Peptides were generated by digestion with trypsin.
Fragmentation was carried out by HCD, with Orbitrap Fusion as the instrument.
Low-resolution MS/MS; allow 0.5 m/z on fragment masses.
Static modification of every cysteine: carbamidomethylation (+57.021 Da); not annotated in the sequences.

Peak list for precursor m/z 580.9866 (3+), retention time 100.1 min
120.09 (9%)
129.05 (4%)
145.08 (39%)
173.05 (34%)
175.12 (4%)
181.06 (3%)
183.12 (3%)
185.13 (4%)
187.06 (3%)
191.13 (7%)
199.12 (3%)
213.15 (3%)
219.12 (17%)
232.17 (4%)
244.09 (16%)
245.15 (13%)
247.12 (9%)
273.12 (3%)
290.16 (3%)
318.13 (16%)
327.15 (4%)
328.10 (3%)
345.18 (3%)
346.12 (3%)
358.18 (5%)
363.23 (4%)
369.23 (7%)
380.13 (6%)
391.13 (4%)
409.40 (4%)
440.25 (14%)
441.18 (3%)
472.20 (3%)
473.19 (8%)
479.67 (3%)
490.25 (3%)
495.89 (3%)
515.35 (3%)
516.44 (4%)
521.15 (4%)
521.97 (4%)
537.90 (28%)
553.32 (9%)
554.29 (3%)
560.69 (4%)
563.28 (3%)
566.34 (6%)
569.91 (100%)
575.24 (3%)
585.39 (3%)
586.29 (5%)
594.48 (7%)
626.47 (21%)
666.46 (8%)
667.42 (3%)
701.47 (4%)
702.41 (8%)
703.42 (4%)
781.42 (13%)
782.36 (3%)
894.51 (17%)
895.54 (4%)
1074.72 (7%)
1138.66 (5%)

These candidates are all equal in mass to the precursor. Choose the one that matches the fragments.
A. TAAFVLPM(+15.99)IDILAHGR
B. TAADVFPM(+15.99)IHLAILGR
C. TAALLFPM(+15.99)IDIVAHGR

TAAFVLPM(+15.99)IDILAHGR, option A. Ion types: b and y; matched: 17 for A, 6 for B and 10 for C.

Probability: 99%
Annotation: 569.91 is y10^2+, 145.08 is a2, 173.05 is b2, 626.47 is y11^2+, 894.51 is y8, 244.09 is b3, 440.25 is y4, 781.42 is y7, 120.09 is immonium F, 553.32 is y5, 666.46 is y6, 473.19 is b5-NH3, 369.23 is y3, 1138.66 is y10, 895.54 is y8 iso1, 363.23 is a4, 185.13 is y3^2+, 232.17 is y2, 175.12 is y1, 490.25 is b5, 554.29 is y5 iso1, 441.18 is y4 iso1, 585.39 is b6-H2O, 782.36 is y7 iso1, 667.42 is y6 iso1